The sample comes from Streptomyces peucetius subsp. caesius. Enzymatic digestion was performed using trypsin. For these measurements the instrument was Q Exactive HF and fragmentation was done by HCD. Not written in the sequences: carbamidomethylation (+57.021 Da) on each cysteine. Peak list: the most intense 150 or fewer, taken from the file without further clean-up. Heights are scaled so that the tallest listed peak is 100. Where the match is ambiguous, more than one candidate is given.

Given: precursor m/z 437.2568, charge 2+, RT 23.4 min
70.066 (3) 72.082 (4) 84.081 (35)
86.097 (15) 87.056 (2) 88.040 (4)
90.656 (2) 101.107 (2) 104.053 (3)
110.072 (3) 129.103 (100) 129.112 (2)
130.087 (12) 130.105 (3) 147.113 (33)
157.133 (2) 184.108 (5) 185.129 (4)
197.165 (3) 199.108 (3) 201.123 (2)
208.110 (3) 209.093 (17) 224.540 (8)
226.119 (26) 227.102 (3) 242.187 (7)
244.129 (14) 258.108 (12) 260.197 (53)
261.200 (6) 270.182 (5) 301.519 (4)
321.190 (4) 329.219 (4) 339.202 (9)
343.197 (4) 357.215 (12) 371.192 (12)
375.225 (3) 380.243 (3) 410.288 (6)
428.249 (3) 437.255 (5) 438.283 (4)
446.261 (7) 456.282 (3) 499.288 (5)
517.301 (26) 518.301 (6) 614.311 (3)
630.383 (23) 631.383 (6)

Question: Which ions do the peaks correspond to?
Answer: 147.113 [y1+ +K] | 260.197 [y2+ +L] | 375.225 [y3+ +D] | 446.261 [y4+ +A] | 517.301 [y5+ +A] | 630.383 [y6+ +L] | 244.129 [b2+ +DK] | 357.215 [b3+ +L] | 428.249 [b4+ +A] | 499.288 [b5+ +A] | 614.311 [b6+ +D] | 129.103 [y1-H2O+] | 130.087 [y1-NH3+] | 242.187 [y2-H2O+] | 226.119 [b2-H2O+] | 227.102 [b2-NH3+] | 339.202 [b3-H2O+] | 88.040 [a1+] | 329.219 [a3+] | 437.255 [prec++] | 157.133 [internal LA-CO] | 185.129 [internal LA] | 258.108 [internal AAD] | 371.192 [internal LAAD] | 84.081 [imm(K-NH3)] | 86.097 [imm(L/I)] | 101.107 [imm(K)] | 130.105 [y1-H2O+ isotope] | 261.200 [y2+ isotope] | 518.301 [y5+ isotope] | 631.383 [y6+ isotope]

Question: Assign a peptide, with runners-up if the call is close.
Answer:
1. DKLAADLK 0.99

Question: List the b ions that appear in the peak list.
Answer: b2, b3, b4, b5 and b6.

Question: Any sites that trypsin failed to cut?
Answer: 1 found, after K2.

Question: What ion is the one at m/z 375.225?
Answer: What appears at m/z 375.225 is y3+, namely the last 3 residues (DLK), charge 1+.

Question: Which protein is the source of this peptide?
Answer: Helix-turn-helix domain-containing protein (OGH68_08015, A0ABY6I597), residues 17 to 24.